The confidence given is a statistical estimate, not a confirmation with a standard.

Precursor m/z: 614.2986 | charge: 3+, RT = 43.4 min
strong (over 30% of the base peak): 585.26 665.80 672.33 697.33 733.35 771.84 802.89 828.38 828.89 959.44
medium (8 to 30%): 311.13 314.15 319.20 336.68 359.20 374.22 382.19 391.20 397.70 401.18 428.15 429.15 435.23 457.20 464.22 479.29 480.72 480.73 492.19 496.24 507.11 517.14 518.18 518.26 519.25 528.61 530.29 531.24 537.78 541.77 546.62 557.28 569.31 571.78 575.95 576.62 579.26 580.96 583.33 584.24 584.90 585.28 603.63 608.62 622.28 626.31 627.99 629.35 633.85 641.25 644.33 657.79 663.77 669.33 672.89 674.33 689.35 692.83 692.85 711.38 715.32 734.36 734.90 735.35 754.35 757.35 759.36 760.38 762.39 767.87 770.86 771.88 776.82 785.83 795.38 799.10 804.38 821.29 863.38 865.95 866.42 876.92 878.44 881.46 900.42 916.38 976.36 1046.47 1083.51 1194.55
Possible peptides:
* DGKYDLDFKSPTDPSR 0.90
PTMs: none
Chemical formula: C80H121N21O29
Calculated mass: 1839.8639 Da
Share of listed intensity explained: 12%
Cleavages seen: 5 of 15
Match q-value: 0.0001
Species: Homo sapiens
Order not fixed by the main ion series: D1-K3, D5-K9, P11-D13, P14-R16
Identified fragments:
m/z 359.20: y_3
m/z 672.33: y_6
m/z 336.68: y_6^2
m/z 759.36: y_7
m/z 770.86: y_13^2
m/z 464.22: b_4
m/z 541.77: b_9^2
m/z 585.28: b_10^2
m/z 457.20: y_4-NH3
m/z 557.28: y_5-H2O
m/z 435.23: y_8-H2O^2
m/z 608.62: p-NH3^3

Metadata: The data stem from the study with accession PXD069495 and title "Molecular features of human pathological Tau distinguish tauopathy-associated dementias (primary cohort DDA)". Organism(s): Homo sapiens. Conditions of this sample: material: cerebral cortex; clinical group: Alzheimer disease; extract: sarkosyl-insoluble fraction. Protein digestion was performed with trypsin. The instrument used was timsTOF Pro.